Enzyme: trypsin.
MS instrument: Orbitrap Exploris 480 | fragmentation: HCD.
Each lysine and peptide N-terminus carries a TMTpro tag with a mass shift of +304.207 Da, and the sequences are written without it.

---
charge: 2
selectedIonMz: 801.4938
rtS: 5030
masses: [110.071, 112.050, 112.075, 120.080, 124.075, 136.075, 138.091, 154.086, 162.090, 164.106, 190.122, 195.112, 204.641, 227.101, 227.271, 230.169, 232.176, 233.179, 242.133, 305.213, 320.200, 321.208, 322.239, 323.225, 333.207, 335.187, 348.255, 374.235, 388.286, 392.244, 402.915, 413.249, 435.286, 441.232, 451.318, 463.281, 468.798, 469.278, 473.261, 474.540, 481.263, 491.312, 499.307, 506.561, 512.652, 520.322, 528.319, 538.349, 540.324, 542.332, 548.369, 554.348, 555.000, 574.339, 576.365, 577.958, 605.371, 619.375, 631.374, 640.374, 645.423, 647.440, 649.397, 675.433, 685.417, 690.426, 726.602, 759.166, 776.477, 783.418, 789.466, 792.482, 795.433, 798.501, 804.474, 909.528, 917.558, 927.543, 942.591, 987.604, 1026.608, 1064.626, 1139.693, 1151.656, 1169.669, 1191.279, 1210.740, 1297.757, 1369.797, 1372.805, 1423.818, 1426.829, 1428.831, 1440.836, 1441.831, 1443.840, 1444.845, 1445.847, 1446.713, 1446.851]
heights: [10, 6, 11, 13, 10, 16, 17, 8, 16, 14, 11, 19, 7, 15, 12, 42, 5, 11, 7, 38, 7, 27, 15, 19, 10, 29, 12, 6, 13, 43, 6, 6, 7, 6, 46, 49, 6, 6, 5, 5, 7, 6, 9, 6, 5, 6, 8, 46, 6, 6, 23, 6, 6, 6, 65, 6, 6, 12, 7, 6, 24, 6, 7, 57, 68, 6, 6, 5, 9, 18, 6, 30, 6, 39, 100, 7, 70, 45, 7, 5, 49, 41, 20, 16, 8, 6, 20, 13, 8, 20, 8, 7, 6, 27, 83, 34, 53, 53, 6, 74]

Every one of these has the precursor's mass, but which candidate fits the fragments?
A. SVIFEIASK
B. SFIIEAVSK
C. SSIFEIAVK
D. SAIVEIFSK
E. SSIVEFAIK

SAIVEIFSK, labeled D.

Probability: 0.99
Fragment matches: 451.318 is y1+ +K; 538.349 is y2+ +S; 685.417 is y3+ +F; 798.501 is y4+ +I; 927.543 is y5+ +E; 1026.608 is y6+ +V; 1139.693 is y7+ +I; 1210.740 is y8+ +A; 392.244 is b1+ +S; 463.281 is b2+ +A; 576.365 is b3+ +I; 675.433 is b4+ +V; 804.474 is b5+ +E; 917.558 is b6+ +I; 1064.626 is b7+ +F; 1151.656 is b8+ +S; 909.528 is y5-H2O+; 435.286 is a2+; 548.369 is a3+; 647.440 is a4+; 776.477 is a5+; 792.482 is p-H2O++; 120.080 is immonium F; 305.213 is intact tag